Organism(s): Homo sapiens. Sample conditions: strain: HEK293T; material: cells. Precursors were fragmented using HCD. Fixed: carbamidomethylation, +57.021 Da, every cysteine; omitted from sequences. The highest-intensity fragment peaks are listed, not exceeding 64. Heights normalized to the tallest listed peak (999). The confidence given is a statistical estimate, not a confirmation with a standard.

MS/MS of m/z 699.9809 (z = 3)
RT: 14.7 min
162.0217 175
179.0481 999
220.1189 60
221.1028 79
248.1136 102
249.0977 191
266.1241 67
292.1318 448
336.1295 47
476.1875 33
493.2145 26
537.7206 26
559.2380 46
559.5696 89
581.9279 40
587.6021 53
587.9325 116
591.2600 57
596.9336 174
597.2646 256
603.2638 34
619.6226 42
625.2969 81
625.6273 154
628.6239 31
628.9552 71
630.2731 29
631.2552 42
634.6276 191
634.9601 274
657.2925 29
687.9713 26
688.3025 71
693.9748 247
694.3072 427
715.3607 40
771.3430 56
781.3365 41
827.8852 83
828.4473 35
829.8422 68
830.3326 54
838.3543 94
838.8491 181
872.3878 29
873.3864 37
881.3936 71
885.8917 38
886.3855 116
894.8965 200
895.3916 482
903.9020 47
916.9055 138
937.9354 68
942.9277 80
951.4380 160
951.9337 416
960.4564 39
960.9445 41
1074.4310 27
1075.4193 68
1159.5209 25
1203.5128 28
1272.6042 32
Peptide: QHSSAHSNQDKKDDDILC (fairly high)
Chemical formula: C83H132N28O34S | Theoretical neutral mass: 2096.9181 Da | Intensity explained: 60% | Protein: Lysine-specific demethylase RSBN1L (RSBN1L, Q6PCB5) | Residues: 829-846 | Species: Homo sapiens | Neutral mass: 2096.921 Da | Residues the ladder does not order: S4-I16
Ion assignments:
162.0217 175 none
179.0481 999 y1
220.1189 60 none
221.1028 79 none
248.1136 102 b2-18
249.0977 191 b2-17
266.1241 67 b2
292.1318 448 y2
336.1295 47 b3-17
476.1875 33 none
493.2145 26 b5-18
537.7206 26 b10-18(2+)
559.2380 46 none
559.5696 89 none
581.9279 40 none
587.6021 53 none
587.9325 116 none
591.2600 57 none
596.9336 174 none
597.2646 256 none
603.2638 34 none
619.6226 42 none
625.2969 81 none
625.6273 154 none
628.6239 31 none
628.9552 71 none
630.2731 29 b6-18
631.2552 42 b6-17
634.6276 191 none
634.9601 274 none
657.2925 29 y17(3+)
687.9713 26 none
688.3025 71 none
693.9748 247 precursor-18(3+)
694.3072 427 precursor-17(3+)
715.3607 40 none
771.3430 56 none
781.3365 41 b14-17(2+)
827.8852 83 none
828.4473 35 none
829.8422 68 none
830.3326 54 none
838.3543 94 b15-18(2+)
838.8491 181 b15-17(2+)
872.3878 29 none
873.3864 37 y15(2+)
881.3936 71 none
885.8917 38 none
886.3855 116 none
894.8965 200 b16-18(2+)
895.3916 482 b16-17(2+)
903.9020 47 b16(2+)
916.9055 138 y16(2+)
937.9354 68 none
942.9277 80 none
951.4380 160 b17-18(2+)
951.9337 416 b17-17(2+)
960.4564 39 none
960.9445 41 none
1074.4310 27 b10-18
1075.4193 68 b10-17
1159.5209 25 none
1203.5128 28 b11-17
1272.6042 32 none